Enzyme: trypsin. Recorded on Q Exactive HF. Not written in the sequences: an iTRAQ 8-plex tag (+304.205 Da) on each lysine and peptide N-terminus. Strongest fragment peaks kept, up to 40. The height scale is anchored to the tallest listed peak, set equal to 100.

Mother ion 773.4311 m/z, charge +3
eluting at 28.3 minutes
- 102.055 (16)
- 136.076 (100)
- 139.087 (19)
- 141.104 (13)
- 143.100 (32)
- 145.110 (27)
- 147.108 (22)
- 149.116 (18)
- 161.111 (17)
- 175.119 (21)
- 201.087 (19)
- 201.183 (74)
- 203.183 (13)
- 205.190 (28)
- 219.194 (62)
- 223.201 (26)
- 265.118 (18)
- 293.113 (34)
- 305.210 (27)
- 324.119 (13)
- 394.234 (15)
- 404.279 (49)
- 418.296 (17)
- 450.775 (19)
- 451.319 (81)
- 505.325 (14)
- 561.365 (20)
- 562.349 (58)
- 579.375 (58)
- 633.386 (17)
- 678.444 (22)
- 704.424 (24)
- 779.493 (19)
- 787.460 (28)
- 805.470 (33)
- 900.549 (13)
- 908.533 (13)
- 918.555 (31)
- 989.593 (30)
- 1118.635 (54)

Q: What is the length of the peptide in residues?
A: Its length is 15 residues.

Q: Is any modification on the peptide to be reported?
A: The answer is no.

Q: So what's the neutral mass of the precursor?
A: Take the m/z, subtract 1.00728, multiply what remains by 3, and you get 2317.271 Da.

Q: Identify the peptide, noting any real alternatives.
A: VTQATLAEYEETVQK, 99%

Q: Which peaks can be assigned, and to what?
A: {"imm E": 102.06, "imm Y": 136.08, "int. AE": 201.09, "int. EY-CO": 265.12, "int. EY": 293.11, "whole tag": 305.21, "b1": 404.28, "y1": 451.32, "b2": 505.33, "y2-H2O": 561.37, "y2-NH3": 562.35, "y2": 579.38, "b3": 633.39, "y3": 678.44, "b4": 704.42, "y4": 779.49, "b5-H2O": 787.46, "b5": 805.47, "b6-H2O": 900.55, "y5": 908.53, "b6": 918.56, "b7": 989.59, "b8": 1118.64}

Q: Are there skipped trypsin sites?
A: None.

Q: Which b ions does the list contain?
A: b1, b2, b3, b4, b5, b6, b7 and b8.

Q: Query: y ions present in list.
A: y1, y2, y3, y4 and y5.